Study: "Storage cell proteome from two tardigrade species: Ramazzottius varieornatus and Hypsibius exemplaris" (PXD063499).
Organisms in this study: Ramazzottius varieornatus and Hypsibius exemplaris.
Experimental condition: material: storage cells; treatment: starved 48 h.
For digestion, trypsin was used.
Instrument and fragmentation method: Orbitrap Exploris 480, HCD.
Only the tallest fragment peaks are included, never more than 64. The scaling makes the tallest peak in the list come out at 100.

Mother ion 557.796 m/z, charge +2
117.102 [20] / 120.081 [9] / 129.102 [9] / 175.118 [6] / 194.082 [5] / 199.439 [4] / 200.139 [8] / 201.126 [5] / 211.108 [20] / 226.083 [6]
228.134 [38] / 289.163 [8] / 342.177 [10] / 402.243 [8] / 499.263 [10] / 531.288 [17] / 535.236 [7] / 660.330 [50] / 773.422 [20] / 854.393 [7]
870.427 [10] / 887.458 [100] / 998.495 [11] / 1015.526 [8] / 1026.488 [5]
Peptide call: VQNIEEINR (very strong, 99%)
Modifications: none
Calculated monoisotopic mass: 1113.5778 Da
Matched intensity: 81%
Backbone bonds with an ion: 8 of 8
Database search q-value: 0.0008
Source protein: Vitellogenin (RvY_01073-1, A0A1D1UL42)
Taxon: Ramazzottius varieornatus
Observed mass: 1113.577 Da
Annotated peaks:
y1	175.118
a2	200.139
b2-NH3	211.108
b2	228.134
y2	289.163
b3	342.177
y3	402.243
y8-H2O 2+	499.263
y4	531.288
y5	660.330
y6	773.422
y7-NH3	870.427
y7	887.458
y8-NH3	998.495
y8	1015.526